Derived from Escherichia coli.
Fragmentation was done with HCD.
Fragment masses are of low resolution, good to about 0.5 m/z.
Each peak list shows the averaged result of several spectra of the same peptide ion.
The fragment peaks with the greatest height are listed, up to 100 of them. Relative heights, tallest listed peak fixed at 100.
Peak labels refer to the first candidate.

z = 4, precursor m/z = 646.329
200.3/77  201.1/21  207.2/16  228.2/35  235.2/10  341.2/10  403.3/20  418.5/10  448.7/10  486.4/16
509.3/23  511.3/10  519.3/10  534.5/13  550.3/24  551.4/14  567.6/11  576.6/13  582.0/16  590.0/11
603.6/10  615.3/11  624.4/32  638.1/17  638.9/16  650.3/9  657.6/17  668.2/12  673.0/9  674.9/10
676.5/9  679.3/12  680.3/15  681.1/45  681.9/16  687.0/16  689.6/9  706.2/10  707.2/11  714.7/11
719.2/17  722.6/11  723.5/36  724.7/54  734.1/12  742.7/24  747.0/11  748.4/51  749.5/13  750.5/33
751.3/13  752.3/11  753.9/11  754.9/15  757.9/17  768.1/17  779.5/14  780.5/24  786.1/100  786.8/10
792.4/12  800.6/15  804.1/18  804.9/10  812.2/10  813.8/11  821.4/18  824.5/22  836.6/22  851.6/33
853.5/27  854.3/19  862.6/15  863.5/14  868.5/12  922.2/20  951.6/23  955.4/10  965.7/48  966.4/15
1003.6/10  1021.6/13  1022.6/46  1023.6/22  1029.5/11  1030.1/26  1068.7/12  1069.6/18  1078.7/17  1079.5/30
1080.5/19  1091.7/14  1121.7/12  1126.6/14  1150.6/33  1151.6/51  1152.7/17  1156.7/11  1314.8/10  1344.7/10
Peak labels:
mz,ion
403.3,y3 +PMR
550.3,y4 +F
679.3,y5 +E
750.5,y6 +A
821.4,y7 +A
1022.6,y9 +NS
1079.5,y10 +G
1150.6,y11 +A
1344.7,y13 +GH
673.0,y13(2+)
804.1,y15(2+) +VY
853.5,y16(2+) +V
922.2,y17(2+) +H
965.7,y18(2+) +S
1029.5,y19(2+) +Q
724.7,y20(3+) +I
1121.7,y21(2+) +A
748.4,y21(3+)
786.1,y22(3+) +L
228.2,b2 +NI
341.2,b3 +L
200.3,a2
751.3,y6 isotope
1023.6,y9 isotope
1080.5,y10 isotope
Candidate sequences: {"NILAIQSHVVYGHAGNSAAEFPMR": 0.99}
Modifications: none
Molecular formula: C114H176N34O33S
Monoisotopic mass: 2581.2860 Da
Explained intensity: 39%
Bond coverage: 17 of 23
Protein: Pyridoxal kinase PdxY (pdxY, P77150)
Residues: 4-27
Protein's organism: Escherichia coli
Residues the ladder does not order: N1-I2, V10-Y11, G12-H13, N16-S17, P22-R24